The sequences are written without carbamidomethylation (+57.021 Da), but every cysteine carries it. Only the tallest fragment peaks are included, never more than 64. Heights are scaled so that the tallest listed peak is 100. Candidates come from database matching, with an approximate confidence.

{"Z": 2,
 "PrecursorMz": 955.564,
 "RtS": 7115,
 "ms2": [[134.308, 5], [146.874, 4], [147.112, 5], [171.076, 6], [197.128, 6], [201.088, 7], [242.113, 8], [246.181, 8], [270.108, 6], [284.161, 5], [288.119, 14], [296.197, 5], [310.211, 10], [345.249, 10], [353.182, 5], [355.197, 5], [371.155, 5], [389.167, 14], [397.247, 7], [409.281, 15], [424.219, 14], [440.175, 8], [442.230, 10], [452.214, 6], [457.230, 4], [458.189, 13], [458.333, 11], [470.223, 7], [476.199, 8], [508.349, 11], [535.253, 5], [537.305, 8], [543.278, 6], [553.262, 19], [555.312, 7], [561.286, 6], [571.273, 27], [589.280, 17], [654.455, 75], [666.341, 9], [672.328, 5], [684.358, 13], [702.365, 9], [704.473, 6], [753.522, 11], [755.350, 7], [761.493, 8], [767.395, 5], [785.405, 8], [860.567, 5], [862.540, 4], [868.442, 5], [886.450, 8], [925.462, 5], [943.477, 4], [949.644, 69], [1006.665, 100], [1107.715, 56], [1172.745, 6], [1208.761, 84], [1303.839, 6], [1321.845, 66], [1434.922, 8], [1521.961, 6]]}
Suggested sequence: TSAESILTTGPVVPVIVVK (prob. 99%)
Mods: none; Elemental formula: C87H152N20O27; Share of listed intensity explained: 80%; Cleavages seen: 13 of 18; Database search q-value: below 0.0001; Taxon: Escherichia coli; Residues whose order the peaks leave open: T1-E4, P11-V12, P14-V15
Fragment ions:
- y1, 147.112
- y2, 246.181
- y3, 345.249
- y4, 458.333
- y6, 654.455
- y7, 753.522
- y9, 949.644
- y10, 1006.665
- y11, 1107.715
- y12, 1208.761
- y13, 1321.845
- y14, 1434.922
- y15, 1521.961
- b4, 389.167
- b5, 476.199
- b6, 589.280
- b7, 702.365
- y13-H2O, 1303.839
- b2-H2O, 171.076
- b3-H2O, 242.113
- b4-H2O, 371.155
- b5-H2O, 458.189
- b6-H2O, 571.273
- b7-H2O, 684.358
- b8-H2O, 785.405
- b9-H2O, 886.450
- b10-H2O, 943.477
- a6, 561.286
- internal PV, 197.128
- internal AE, 201.088
- internal SAE-H2O, 270.108
- internal SAE, 288.119
- internal PVV, 296.197
- internal PVI, 310.211
- internal TGPV, 355.197
- internal VPVI, 409.281
- internal PVIVV, 508.349

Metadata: Species in the dataset: Escherichia coli and Bacillus subtilis subsp. subtilis 6051-HGW. Sample conditions: strain: K12; material: cells; medium: M9 minimal medium with glucose; treatment: glucose-2-13C labeling; dose: 0% 13C2 glucose (natural abundance). The peptides result from digestion with trypsin. Measured on Q Exactive Plus (HCD).